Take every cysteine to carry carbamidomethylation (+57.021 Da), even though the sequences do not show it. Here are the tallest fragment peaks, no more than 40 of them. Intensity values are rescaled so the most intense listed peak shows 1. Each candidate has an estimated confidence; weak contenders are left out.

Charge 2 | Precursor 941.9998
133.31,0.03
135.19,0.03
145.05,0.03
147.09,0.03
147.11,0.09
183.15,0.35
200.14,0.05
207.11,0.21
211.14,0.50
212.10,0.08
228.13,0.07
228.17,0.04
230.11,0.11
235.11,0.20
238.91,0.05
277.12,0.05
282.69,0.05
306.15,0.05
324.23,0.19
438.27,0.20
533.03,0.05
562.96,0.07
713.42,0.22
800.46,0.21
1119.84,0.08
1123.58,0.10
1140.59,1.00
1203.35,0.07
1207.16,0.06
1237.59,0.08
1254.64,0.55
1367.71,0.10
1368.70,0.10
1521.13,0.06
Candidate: SFAPLLNPNESPLEQVK
Probability correct: 0.50
Competing matches: SFAPLINPNESPLEQVK 0.50
Annotation (first sequence):
mz,ion
147.11,y1
713.42,y6
800.46,y7
1140.59,y10
1254.64,y11
1367.71,y12
235.11,b2
306.15,b3
228.17,y2-H2O
207.11,a2
183.15,int(PL-CO)
200.14,int(LN-CO)
211.14,int(PL)
212.10,int(NP)
228.13,int(LN)
324.23,int(PLL)
438.27,int(PLLN)

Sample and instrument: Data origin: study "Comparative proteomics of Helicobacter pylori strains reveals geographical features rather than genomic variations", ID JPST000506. The sample: organism: Helicobacter pylori. The proteins had been digested by trypsin.